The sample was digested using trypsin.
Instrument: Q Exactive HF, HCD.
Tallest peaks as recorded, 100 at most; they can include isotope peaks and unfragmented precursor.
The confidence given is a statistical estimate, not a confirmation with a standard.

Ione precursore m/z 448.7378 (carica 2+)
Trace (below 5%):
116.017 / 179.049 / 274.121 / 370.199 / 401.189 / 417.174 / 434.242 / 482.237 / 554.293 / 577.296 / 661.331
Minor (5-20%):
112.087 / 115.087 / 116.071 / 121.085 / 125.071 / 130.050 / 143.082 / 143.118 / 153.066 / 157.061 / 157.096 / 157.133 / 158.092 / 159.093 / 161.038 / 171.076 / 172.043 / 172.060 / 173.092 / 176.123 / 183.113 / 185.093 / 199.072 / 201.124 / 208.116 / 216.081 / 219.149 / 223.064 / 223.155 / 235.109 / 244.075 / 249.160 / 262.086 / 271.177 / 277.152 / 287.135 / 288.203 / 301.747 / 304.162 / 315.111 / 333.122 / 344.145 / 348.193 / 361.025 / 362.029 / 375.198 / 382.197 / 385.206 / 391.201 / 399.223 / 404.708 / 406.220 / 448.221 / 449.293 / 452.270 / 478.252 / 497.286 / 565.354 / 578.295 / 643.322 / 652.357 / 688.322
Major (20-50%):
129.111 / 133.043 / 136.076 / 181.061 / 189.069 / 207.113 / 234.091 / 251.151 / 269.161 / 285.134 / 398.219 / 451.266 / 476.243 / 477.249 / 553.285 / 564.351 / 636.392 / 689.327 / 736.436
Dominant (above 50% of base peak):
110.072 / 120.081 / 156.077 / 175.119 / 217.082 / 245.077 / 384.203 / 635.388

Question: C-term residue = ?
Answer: It is arginine (R).

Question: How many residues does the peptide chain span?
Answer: It has 7 residues.

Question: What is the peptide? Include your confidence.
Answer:
#1 C(+57.02)TALYLR 0.99

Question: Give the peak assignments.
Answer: y_1 (175.119), y_2 (288.203), y_3 (451.266), y_4 (564.351), y_5 (635.388), y_6 (736.436), b_2 (262.086), b_3 (333.122), y_1-NH3 (158.092), y_2-NH3 (271.177), y_3-NH3 (434.242), b_2-H2O (244.075), b_3-H2O (315.111), a_1 (133.043), a_2 (234.091), int ALY (348.193), immonium R-NH3 (112.087), immonium Y (136.076), y_1 iso1 (176.123), y_3 iso1 (452.270), y_4 iso1 (565.354), y_5 iso1 (636.392)

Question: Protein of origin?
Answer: Glycerol-3-phosphate phosphatase (PGP, A6NDG6), residues 104 to 110.

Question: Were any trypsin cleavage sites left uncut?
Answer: No missed sites.